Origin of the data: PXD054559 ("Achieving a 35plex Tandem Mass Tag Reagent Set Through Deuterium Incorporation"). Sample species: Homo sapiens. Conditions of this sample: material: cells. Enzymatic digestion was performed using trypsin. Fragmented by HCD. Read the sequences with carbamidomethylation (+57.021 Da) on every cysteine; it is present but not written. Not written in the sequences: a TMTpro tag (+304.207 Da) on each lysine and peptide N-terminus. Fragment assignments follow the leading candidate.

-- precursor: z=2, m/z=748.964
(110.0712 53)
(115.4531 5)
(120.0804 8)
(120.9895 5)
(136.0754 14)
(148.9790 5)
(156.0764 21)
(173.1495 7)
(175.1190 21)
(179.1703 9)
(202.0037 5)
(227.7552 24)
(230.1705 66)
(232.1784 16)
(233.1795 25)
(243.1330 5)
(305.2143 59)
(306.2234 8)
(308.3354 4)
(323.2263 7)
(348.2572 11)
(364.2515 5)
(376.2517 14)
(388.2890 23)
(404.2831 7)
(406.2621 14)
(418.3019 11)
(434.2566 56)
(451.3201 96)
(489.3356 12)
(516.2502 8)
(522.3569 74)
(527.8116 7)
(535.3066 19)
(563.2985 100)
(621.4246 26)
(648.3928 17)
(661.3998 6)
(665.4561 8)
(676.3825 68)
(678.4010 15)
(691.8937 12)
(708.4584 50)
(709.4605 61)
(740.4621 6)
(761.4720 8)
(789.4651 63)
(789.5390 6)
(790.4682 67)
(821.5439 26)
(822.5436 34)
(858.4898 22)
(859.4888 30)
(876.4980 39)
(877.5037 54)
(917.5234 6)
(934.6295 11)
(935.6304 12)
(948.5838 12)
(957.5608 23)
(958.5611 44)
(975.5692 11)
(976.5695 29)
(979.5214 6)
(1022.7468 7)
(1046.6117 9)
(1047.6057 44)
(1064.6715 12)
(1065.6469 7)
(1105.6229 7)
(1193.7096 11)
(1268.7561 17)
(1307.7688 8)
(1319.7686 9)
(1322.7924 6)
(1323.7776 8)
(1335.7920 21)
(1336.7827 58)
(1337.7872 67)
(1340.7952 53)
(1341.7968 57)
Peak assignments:
* 451.3201 = y1
* 522.3569 = y2
* 621.4246 = y3
* 708.4584 = y4
* 821.5439 = y5
* 934.6295 = y6
* 434.2566 = b1
* 563.2985 = b2
* 676.3825 = b3
* 789.4651 = b4
* 876.4980 = b5
* 975.5692 = b6
* 1046.6117 = b7
* 858.4898 = b5-18
* 957.5608 = b6-18
* 406.2621 = a1
* 535.3066 = a2
* 648.3928 = a3
* 761.4720 = a4
* 305.2143 = tag ion
* 935.6304 = y6 isotope
Top hit: EEILSVAK - 0.99
PTMs: only the fixed ones; Bonds covered: 7 of 7; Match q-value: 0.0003; Measured neutral mass: 1495.913 Da; Order not fixed by the main ion series: none